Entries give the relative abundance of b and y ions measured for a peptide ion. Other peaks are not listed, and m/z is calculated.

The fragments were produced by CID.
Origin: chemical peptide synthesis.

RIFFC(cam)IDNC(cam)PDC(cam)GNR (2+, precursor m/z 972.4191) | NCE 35
952.471[10000] = b7
1438.624[7998] = b11
992.367[7500] = y8
506.214[5200] = y4
1226.545[1000] = b9
718.294[700] = y6
878.324[700] = y7
1769.719[700] = b14
1787.730[700] = y14
837.444[600] = b6
1107.394[600] = y9
1066.514[500] = b8
1380.509[500] = y11
564.329[300] = b4
724.360[300] = b5
1674.646[300] = y13
764.292[200] = y12++
885.363[200] = b14++
894.369[200] = y14++
1220.478[200] = y10
1323.597[200] = b10
1527.577[200] = y12
1598.655[200] = b12
610.743[100] = y10++
621.241[100] = y5
799.831[100] = b12++
828.342[100] = b13++

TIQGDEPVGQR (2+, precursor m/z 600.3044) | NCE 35
493.239[10000] = y9++
857.411[3601] = y8
556.320[2700] = y5
985.470[2100] = y9
360.199[1400] = y3
685.363[1100] = y6
343.198[700] = b3
215.139[500] = b2
644.289[500] = b6
800.390[500] = y7
840.410[500] = b8
515.246[400] = b5
1025.490[300] = b10
549.781[200] = y10++
278.664[100] = y5++
400.219[100] = b4
459.267[100] = y4

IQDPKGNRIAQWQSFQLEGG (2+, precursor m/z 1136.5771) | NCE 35
958.492[10000] = y17++
949.487[1500] = b16++
1070.550[1300] = b18++
1006.029[700] = b17++
1051.484[500] = y9
1093.611[400] = b10
1099.061[400] = b19++
1221.670[400] = b11
1535.808[400] = b13
1179.543[300] = y10
1407.749[300] = b12
1690.830[300] = y15
737.346[200] = y7
865.405[200] = y8
885.458[200] = b15++
1016.006[200] = y18++
1022.574[200] = b9
1080.035[200] = y19++
1769.908[200] = b15
909.490[100] = b8
1519.765[100] = y13

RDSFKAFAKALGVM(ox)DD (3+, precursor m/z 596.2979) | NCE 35
552.197[10000] = y5
696.393[5200] = b13++
769.911[3601] = b14++
618.348[2400] = b11++
396.107[1400] = y3
634.331[1400] = b5
577.282[900] = y11++
646.859[900] = b12++
506.236[800] = b4
526.288[700] = b9++
353.188[600] = b6++
426.722[600] = b7++
864.413[600] = y8
249.072[500] = y2
561.806[500] = b10++
705.368[500] = b6
935.450[500] = y9
462.240[400] = b8++
736.318[400] = y7
827.424[400] = b15++
665.281[300] = y6
758.379[300] = y14++
1082.519[300] = y10
317.669[200] = b5++
495.176[200] = y4
541.763[200] = y10++
852.436[200] = b7
923.473[200] = b8
1153.556[200] = y11
272.135[100] = b2
468.229[100] = y9++

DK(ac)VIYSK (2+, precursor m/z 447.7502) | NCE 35
609.361[10000] = y5
286.140[5298] = b2
510.292[4600] = y4
385.208[3799] = b3
397.208[3201] = y3
498.292[1400] = b4
234.145[1000] = y2
390.237[700] = y6++
661.356[600] = b5
748.388[300] = b6
147.113[200] = y1

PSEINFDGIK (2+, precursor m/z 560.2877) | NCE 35
935.483[10000] = y8
693.357[9102] = y6
1022.515[8501] = y9
806.441[7100] = y7
803.357[6299] = b7
317.218[6099] = y3
314.135[2900] = b3
427.219[2700] = b4
579.314[2200] = y5
185.092[1400] = b2
973.463[1400] = b9
432.245[1200] = y4
541.262[1000] = b5
688.330[600] = b6
860.378[600] = b8
260.197[300] = y2
511.761[300] = y9++
347.182[100] = y6++
403.724[100] = y7++

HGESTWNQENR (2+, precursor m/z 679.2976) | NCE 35
1034.465[10000] = y8
1220.529[9775] = y10
1163.508[7109] = y9
846.385[5776] = y6
660.306[5332] = y5
947.433[3999] = y7
1069.433[3555] = b9
289.162[3110] = y2
324.130[2444] = b3
546.263[2000] = y4
195.088[1555] = b2
698.289[1555] = b6
418.204[1333] = y3
512.210[1111] = b5
812.332[1111] = b7
940.391[1111] = b8
411.162[889] = b4
1183.476[889] = b10
610.768[667] = y10++

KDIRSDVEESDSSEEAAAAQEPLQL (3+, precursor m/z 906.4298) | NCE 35
1124.496[10000] = b21++
1229.564[4099] = b23++
960.427[2200] = b18++
1059.975[2100] = b20++
924.908[1400] = b17++
995.945[1400] = b19++
470.297[1000] = y4
889.390[700] = b16++
1293.594[700] = b24++
798.436[500] = y7
1295.094[500] = y24++
789.350[400] = b14++
853.871[400] = b15++
869.473[400] = y8
536.767[300] = b9++
637.797[300] = b11++
814.442[300] = b7
472.246[200] = b8++
599.340[200] = y5
681.313[200] = b12++
727.398[200] = y6
940.510[200] = y9
1173.022[200] = b22++
1237.580[200] = y23++
724.829[100] = b13++
1011.547[100] = y10

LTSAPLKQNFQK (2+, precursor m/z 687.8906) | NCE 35
1002.573[10000] = y8
580.825[4490] = y10++
501.790[2959] = y8++
537.309[2245] = y9++
631.349[2245] = y11++
664.341[2142] = y5
792.436[1531] = y6
1160.642[1327] = y10
1100.610[1122] = b10
536.283[1021] = y4
905.520[919] = y7
1228.668[919] = b11
1073.610[816] = y9
614.838[714] = b11++
422.240[612] = y3
583.345[612] = b6
839.499[612] = b8
953.541[612] = b9
711.440[510] = b7
373.208[408] = b4
215.139[306] = b2
275.171[306] = y2
356.224[306] = b7++
302.171[204] = b3
550.809[204] = b10++
1261.690[102] = y11

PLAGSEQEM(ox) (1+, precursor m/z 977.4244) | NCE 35
812.378[10000] = b8
767.288[4800] = y7
683.336[3899] = b7
555.277[2300] = b6
696.250[1700] = y6
423.154[800] = y3
426.235[600] = b5
639.229[600] = y5
880.372[600] = y8
339.203[300] = b4
282.181[200] = b3
295.096[200] = y2
552.197[200] = y4

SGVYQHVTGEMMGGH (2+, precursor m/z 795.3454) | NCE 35
1055.440[10000] = y10
819.312[9473] = y8
718.265[8423] = y7
771.378[7896] = b7
918.381[5791] = y9
673.784[4736] = y12++
1058.490[4736] = b10
672.310[4211] = b6
872.426[3684] = b8
1434.614[3684] = b14
532.201[3157] = y5
661.243[3157] = y6
1320.571[3157] = b12
723.319[2106] = y13++
1189.531[2106] = b11
270.120[1578] = y3
401.160[1578] = y4
528.224[1578] = y10++
535.251[1053] = b5
751.829[1053] = y14++
929.448[1053] = b9
1183.498[1053] = y11
1377.593[1053] = b13
407.193[526] = b4
592.253[526] = y11++
660.789[526] = b12++
1346.562[526] = y12

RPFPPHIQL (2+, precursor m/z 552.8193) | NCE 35
487.272[10000] = b8++
845.478[3000] = b7
366.701[2800] = b6++
732.394[2000] = b6
423.243[1801] = b7++
704.409[1100] = y6
401.230[900] = b3
254.161[700] = b2
260.160[700] = y2
352.708[700] = y6++
373.245[600] = y3
510.303[500] = y4
851.477[500] = y7
474.769[300] = y8++
498.282[300] = b4
607.356[200] = y5
948.530[200] = y8

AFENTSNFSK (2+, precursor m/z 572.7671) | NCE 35
563.246[10000] = b5
926.421[6099] = y8
797.379[3899] = y7
582.288[2600] = y5
219.113[2500] = b2
683.336[1801] = y6
537.249[1700] = y9++
463.714[1100] = y8++
495.256[1100] = y4
381.213[1000] = y3
348.155[900] = b3
234.145[800] = y2
462.198[700] = b4
911.389[600] = b8
998.421[500] = b9
399.193[200] = y7++
650.278[200] = b6
764.321[200] = b7
342.172[100] = y6++

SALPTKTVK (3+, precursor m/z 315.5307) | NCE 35
393.758[10000] = y7++
337.216[2300] = y6++
429.276[1700] = y8++
159.076[1300] = b2
272.160[400] = b3
147.113[100] = y1
238.166[100] = y4++
347.229[100] = y3